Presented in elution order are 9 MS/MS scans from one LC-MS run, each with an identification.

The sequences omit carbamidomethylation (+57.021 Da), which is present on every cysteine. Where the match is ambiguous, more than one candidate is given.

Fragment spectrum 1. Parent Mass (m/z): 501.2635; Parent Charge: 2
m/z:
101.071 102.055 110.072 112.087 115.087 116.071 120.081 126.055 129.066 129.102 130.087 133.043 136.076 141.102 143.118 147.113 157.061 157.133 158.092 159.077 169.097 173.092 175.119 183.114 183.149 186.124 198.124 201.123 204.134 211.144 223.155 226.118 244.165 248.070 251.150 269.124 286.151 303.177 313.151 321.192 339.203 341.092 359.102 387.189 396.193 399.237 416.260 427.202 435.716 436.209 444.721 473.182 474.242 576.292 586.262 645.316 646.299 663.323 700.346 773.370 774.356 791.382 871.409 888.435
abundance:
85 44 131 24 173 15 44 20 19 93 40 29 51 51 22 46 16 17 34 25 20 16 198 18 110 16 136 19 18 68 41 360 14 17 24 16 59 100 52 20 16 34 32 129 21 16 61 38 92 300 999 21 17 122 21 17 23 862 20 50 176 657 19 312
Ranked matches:
* IPQSCIQR [almost certain, 99%]
Error: +0.0 ppm; Cleavages seen: 7 of 7; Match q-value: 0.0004
Assigned peaks:
ion	m/z
Imm-Q	101.071
Imm-R-NH3	112.087
Imm-C(cam)	133.043
y1-NH3	158.092
y1	175.119
a2	183.149
int(PQ-CO)	198.124
b2	211.144
int(PQ)	226.118
int(SC)	248.070
y2-NH3	286.151
y2	303.177
int(PQS)	313.151
b3-H2O	321.192
b3	339.203
y6-H2O^2	387.189
y6^2	396.193
y3-NH3	399.237
y3	416.260
y7-H2O^2	435.716
y7-NH3^2	436.209
y7^2	444.721
int(PQSC)	473.182
y4	576.292
b5	586.262
y5-H2O	645.316
y5-NH3	646.299
y5	663.323
y6-H2O	773.370
y6-NH3	774.356
y6	791.382
y7-NH3	871.409
y7	888.435

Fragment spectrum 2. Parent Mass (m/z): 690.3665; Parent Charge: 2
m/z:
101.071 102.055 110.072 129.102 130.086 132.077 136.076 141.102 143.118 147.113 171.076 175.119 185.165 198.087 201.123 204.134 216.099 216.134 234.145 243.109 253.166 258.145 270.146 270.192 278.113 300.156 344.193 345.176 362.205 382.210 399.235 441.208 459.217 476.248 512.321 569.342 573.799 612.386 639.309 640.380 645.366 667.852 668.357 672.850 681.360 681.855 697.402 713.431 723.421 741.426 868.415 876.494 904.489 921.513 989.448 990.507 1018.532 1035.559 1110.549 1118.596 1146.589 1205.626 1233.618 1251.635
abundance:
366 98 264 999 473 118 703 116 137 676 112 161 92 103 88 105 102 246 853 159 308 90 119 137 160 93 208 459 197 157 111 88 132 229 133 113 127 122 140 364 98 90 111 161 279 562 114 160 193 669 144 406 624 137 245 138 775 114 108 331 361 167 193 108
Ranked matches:
* LRELGATYNQSK [almost certain, 99%]
Error: -1.5 ppm; Cleavages seen: 10 of 11; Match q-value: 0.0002
Assigned peaks:
ion	m/z
Imm-Q	101.071
Imm-E	102.055
y1-H2O	129.102
y1-NH3	130.086
Imm-Y	136.076
y1	147.113
int(QS-H2O)	198.087
int(QS)	216.099
y2-H2O	216.134
y2	234.145
int(NQ)	243.109
b2-NH3	253.166
b2	270.192
int(YN)	278.113
int(ELG)	300.156
y3-H2O	344.193
y3-NH3	345.176
y3	362.205
b3-NH3	382.210
b3	399.235
y4-NH3	459.217
y4	476.248
b4	512.321
b5	569.342
b10^2	573.799
a6	612.386
y5	639.309
b6	640.380
p-H2O^2	681.360
p-NH3^2	681.855
a7	713.431
b7-H2O	723.421
b7	741.426
y8	868.415
a8	876.494
b8	904.489
b9	1018.532
y10	1110.549
a10	1118.596
b10	1146.589
a11	1205.626
b11	1233.618

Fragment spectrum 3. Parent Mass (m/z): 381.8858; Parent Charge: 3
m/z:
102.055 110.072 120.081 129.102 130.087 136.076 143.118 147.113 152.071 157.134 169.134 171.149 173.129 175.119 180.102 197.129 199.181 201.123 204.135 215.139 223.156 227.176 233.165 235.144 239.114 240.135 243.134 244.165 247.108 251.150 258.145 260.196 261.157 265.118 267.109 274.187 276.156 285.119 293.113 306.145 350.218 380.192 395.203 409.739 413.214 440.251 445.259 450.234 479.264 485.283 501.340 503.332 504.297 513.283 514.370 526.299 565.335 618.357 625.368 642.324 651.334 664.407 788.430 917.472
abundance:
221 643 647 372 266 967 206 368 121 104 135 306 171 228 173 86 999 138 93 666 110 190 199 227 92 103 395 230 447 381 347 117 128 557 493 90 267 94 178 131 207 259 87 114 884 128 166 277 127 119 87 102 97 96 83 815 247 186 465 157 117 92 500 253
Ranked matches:
* IIEYVLHEK [almost certain, 99%]
Error: +1.8 ppm; Cleavages seen: 7 of 8; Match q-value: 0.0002
Assigned peaks:
ion	m/z
Imm-E	102.055
Imm-H	110.072
y1-H2O	129.102
y1-NH3	130.087
Imm-Y	136.076
y1	147.113
a2	199.181
int(IE-CO)	215.139
int(LH-CO)	223.156
b2	227.176
int(HE-CO)	239.114
int(IE)	243.134
int(LH)	251.150
y2-H2O	258.145
int(EY-CO)	265.118
int(HE)	267.109
y2	276.156
int(EY)	293.113
int(VLH)	350.218
int(LHE)	380.192
y3-H2O	395.203
y3	413.214
y7-H2O^2	450.234
int(VLHE)	479.264
int(YVLH)	513.283
y4	526.299
y5	625.368
y6	788.430
y7	917.472

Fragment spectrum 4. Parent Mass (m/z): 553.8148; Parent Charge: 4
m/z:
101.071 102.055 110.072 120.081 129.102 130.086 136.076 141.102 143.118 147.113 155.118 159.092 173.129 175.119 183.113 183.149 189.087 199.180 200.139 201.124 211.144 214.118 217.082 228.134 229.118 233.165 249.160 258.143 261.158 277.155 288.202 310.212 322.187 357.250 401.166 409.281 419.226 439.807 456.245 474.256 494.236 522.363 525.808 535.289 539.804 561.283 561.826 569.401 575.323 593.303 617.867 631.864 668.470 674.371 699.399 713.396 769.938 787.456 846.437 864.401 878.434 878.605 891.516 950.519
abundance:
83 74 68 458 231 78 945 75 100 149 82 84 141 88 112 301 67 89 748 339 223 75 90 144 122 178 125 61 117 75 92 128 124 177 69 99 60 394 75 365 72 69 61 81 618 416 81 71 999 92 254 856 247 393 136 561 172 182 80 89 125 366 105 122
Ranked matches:
* RREPIPSLEAIYLLSPTEK [highly likely, 90%]
Error: +1.7 ppm; Cleavages seen: 8 of 18; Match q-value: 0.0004
Assigned peaks:
ion	m/z
Imm-E	102.055
y1-H2O	129.102
y1-NH3	130.086
Imm-Y	136.076
y1	147.113
int(SL-CO)	173.129
int(SL-H2O)	183.113
int(PI-CO)	183.149
int(SL)	201.124
int(PI)	211.144
y4-NH3^2	229.118
int(IY-CO)	249.160
y2-H2O	258.143
int(IY)	277.155
y4-H2O	456.245
y4	474.256
b9^2	539.804
y5	561.283
b10^2	575.323
b11^2	631.864
y6	674.371
b12^2	713.396
b13^2	769.938
y7	787.456
y8	950.519
Another precursor seems to contribute: NIPIVVLPLK (2+, m/z 553.37): b2 228.134, y3 357.250, y5 569.401, y6 668.470, y8 878.605

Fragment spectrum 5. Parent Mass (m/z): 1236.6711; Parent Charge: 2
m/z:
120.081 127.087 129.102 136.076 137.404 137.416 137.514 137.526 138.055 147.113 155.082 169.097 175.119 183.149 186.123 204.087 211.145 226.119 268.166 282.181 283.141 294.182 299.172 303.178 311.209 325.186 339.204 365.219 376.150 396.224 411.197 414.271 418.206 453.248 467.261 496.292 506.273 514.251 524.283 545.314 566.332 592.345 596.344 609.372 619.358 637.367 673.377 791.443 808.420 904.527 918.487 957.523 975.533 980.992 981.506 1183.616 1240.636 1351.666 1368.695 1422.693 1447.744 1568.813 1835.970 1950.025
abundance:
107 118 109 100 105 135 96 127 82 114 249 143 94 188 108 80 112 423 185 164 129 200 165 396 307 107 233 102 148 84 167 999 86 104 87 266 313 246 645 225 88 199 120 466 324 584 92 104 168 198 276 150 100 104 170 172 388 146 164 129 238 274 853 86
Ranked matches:
* GPAIGGALPGISIQGPEGNLQMPGIK [almost certain, 99%]
Error: +2.8 ppm; Cleavages seen: 17 of 25; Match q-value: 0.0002
Assigned peaks:
ion	m/z
a2	127.087
y1-H2O	129.102
y1	147.113
b2	155.082
int(PA)	169.097
int(LP-CO)	183.149
int(LP)	211.145
b3	226.119
int(LPG)	268.166
int(PAI)	282.181
int(QGP)	283.141
int(IQG)	299.172
a4	311.209
b4	339.204
b5	396.224
y4	414.271
b6	453.248
int(PAIGGA)	467.261
a7	496.292
b7-H2O	506.273
b7	524.283
y5	545.314
int(PGISIQ)	596.344
a8	609.372
b8-H2O	619.358
b8	637.367
y6	673.377
b10	791.443
b11	904.527
y18^2	918.487
y9	957.523
y11	1183.616
y12	1240.636
y13-NH3	1351.666
y13	1368.695
y15	1568.813
y18	1835.970

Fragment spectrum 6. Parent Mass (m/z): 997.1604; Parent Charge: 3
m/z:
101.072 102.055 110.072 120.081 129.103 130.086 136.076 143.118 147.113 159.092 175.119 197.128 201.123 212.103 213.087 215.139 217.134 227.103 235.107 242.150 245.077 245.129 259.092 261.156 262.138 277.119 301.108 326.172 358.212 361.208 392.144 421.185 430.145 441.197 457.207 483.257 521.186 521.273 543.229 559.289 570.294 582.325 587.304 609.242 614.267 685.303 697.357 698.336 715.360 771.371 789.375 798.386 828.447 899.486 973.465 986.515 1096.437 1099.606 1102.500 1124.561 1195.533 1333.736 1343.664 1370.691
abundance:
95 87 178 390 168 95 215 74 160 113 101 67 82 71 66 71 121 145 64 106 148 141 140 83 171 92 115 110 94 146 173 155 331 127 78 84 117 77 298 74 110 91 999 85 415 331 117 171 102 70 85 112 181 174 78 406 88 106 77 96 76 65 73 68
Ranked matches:
* ETPFLSNPGTNLVFEDEISALQPEVDK [highly likely, 90%]
Error: -0.3 ppm; Cleavages seen: 12 of 26; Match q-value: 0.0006
Assigned peaks:
ion	m/z
Imm-Q	101.072
a1	102.055
Imm-F	120.081
y1-H2O	129.103
y1-NH3	130.086
y1	147.113
int(LS)	201.123
int(NP)	212.103
b2-H2O	213.087
int(PF-CO)	217.134
int(PE)	227.103
int(LQ)	242.150
int(ED)	245.077
int(PF)	245.129
y2	262.138
int(FE)	277.119
int(PEV)	326.172
int(PFL)	358.212
y3	361.208
int(FED)	392.144
int(PEVD)	441.197
b4-H2O	457.207
int(PGTNL)	483.257
int(FEDE)	521.186
int(PFLSN)	559.289
b5-H2O	570.294
int(PGTNLV)	582.325
y5	587.304
y6-H2O	697.357
y6-NH3	698.336
y6	715.360
b7-H2O	771.371
b7	789.375
y7	828.447
y8	899.486
y9	986.515
y10	1099.606
y12	1343.664
b13	1370.691

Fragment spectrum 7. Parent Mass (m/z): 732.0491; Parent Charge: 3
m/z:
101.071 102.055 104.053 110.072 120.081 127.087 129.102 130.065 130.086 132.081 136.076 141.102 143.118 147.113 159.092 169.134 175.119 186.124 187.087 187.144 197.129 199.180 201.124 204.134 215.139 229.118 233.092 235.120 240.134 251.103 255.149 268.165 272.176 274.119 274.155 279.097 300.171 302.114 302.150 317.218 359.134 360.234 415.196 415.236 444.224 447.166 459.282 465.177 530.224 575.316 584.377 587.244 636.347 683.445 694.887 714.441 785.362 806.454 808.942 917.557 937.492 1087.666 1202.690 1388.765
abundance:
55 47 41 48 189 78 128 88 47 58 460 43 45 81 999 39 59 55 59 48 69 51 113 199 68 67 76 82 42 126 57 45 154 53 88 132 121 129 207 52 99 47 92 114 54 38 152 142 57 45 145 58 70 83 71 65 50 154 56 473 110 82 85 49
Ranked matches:
* YDWLDIWDGIPHVGPLIGK [almost certain, 99%]
Error: -0.2 ppm; Cleavages seen: 12 of 18; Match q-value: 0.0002
Assigned peaks:
ion	m/z
Imm-H	110.072
y1-H2O	129.102
y1-NH3	130.086
Imm-Y	136.076
y1	147.113
Imm-W	159.092
y2-H2O	186.124
int(LD-CO)	201.124
y2	204.134
int(LD)	229.118
int(PH)	235.120
a2	251.103
int(GIP)	268.165
int(WL-CO)	272.176
int(DW-CO)	274.119
b2	279.097
int(WL)	300.171
int(DW)	302.114
y3	317.218
int(WDG)	359.134
int(DWL)	415.196
b3-H2O	447.166
y9^2	459.282
b3	465.177
int(DWLD)	530.224
y6	584.377
y7	683.445
y13^2	694.887
y15^2	808.942
y9	917.557
y11	1087.666
y12	1202.690
y13	1388.765

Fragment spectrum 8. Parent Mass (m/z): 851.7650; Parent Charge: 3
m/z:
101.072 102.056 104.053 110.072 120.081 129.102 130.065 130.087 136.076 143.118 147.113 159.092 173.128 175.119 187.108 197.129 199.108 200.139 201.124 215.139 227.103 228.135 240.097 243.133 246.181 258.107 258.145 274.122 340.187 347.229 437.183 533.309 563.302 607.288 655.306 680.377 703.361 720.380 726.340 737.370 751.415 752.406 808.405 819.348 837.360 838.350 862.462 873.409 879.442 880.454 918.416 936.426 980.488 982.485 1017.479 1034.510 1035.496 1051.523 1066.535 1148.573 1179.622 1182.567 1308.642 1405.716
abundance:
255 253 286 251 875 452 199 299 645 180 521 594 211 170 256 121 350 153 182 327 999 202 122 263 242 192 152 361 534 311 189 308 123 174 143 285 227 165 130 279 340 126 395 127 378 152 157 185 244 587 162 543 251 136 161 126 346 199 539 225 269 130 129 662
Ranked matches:
* FGSCQVTGVVLPELWEAFWTVK [almost certain, 99%]
Error: -1.6 ppm; Cleavages seen: 13 of 21; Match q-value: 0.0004
Assigned peaks:
ion	m/z
Imm-Q	101.072
Imm-E	102.056
Imm-F	120.081
y1-H2O	129.102
y1-NH3	130.087
y1	147.113
Imm-W	159.092
int(VT-CO)	173.128
int(PE-CO)	199.108
int(QV-CO)	200.139
int(VT)	201.124
int(EL-CO)	215.139
int(PE)	227.103
int(QV)	228.135
int(EL)	243.133
y2	246.181
int(VTG)	258.145
b3-H2O	274.122
int(LPE)	340.187
y3	347.229
y4	533.309
int(PELWE)	655.306
y5	680.377
y11^2	703.361
y6	751.415
b8-H2O	819.348
b8	837.360
y7	880.454
b9-H2O	918.416
b9	936.426
b10-H2O	1017.479
b10	1035.496
y8	1066.535
b11	1148.573
y9	1179.622
y11	1405.716
Another precursor seems to contribute: LCYVALDFEQEMATAASSSSLEK (3+, m/z 850.73): b3 437.183, y5 563.302, b5 607.288, b6 720.380, y7 737.370, y8 808.405, y9 879.442, y10 980.488, y11 1051.523, y12 1182.567

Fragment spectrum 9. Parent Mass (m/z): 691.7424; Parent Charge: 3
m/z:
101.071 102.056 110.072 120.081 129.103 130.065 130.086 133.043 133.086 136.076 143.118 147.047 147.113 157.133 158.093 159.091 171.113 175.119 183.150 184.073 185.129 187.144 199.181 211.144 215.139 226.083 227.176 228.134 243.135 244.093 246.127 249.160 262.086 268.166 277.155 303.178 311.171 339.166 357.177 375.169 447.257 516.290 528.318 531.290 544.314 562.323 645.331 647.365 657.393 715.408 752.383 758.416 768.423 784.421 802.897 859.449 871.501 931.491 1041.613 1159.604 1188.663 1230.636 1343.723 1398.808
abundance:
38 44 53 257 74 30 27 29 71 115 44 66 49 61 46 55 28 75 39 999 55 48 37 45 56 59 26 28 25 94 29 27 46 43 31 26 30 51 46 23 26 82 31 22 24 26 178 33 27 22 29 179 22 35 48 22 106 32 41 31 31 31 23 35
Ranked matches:
* IATLYLPLFGLLIENVQR [almost certain, 99%]
Error: +1.0 ppm; Cleavages seen: 10 of 17; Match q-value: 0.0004
Assigned peaks:
ion	m/z
Imm-Q	101.071
Imm-E	102.056
Imm-F	120.081
Imm-Y	136.076
a2	157.133
y1-NH3	158.093
y1	175.119
b2	185.129
b3-H2O	268.166
y2	303.178
int(IEN-H2O)	339.166
int(IEN)	357.177
y4	516.290
int(PLFGL)	528.318
b5-H2O	544.314
b5	562.323
y5	645.331
b6-H2O	657.393
y6	758.416
y7	871.501
y9	1041.613
y12	1398.808

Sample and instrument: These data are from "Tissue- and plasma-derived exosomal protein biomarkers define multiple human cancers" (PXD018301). Organisms in this study: Homo sapiens and Mus musculus. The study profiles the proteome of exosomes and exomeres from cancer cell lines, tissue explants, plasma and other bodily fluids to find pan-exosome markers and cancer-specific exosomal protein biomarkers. For digestion, trypsin was used. The peptide ions were fragmented by HCD.